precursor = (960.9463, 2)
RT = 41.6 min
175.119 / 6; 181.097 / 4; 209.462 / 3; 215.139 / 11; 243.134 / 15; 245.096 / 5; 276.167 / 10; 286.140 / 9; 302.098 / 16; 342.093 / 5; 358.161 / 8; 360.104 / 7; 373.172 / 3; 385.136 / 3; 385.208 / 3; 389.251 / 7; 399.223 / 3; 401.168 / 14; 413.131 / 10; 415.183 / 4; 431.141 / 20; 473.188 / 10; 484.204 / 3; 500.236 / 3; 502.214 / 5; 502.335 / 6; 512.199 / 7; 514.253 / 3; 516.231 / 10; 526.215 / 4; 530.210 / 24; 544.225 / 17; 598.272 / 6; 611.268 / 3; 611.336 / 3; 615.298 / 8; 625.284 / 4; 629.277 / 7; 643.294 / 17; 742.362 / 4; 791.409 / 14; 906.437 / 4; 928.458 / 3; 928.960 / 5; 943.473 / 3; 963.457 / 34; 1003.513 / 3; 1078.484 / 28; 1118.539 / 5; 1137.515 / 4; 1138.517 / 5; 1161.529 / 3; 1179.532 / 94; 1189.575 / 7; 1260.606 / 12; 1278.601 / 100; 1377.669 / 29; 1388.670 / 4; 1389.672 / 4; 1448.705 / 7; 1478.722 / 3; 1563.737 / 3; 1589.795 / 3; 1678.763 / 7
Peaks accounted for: y1 at 175.119; y2 at 276.167; y3 at 389.251; y4 at 502.335; y6 at 791.409; y7 at 906.437; y8 at 963.457; y9 at 1078.484; y10 at 1179.532; y11 at 1278.601; y12 at 1377.669; y13 at 1448.705; y14 at 1563.737; y15 at 1678.763; b2 at 243.134; b3 at 358.161; b4 at 473.188; b5 at 544.225; b6 at 643.294; b7 at 742.362; y10-18 at 1161.529; b5-18 at 526.215; b6-18 at 625.284; a2 at 215.139; a5 at 516.231; a6 at 615.298; int(DAV) at 286.140; int(DDA) at 302.098; int(EDD-18) at 342.093; int(EDD) at 360.104; int(VTDG) at 373.172; int(DAVV) at 385.208; int(DDAV) at 401.168; int(EDDA) at 431.141
What it could be: {"IEDDAVVTDGDC[Carbamidomethyl]ELITR": "almost certain, 99%"}
Modifications: carbamidomethylation on C12
Molecular formula: C78H129N21O33S
Theoretical neutral mass: 1919.8782 Da
Measured neutral mass: 1919.878 Da
Order not fixed by the main ion series: I1-E2, C12-E13

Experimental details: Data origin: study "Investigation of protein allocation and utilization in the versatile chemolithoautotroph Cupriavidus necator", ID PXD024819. This one is from Cupriavidus necator H16. Peptides were generated by digestion with trypsin. Data were collected with HCD fragmentation on Q Exactive HF.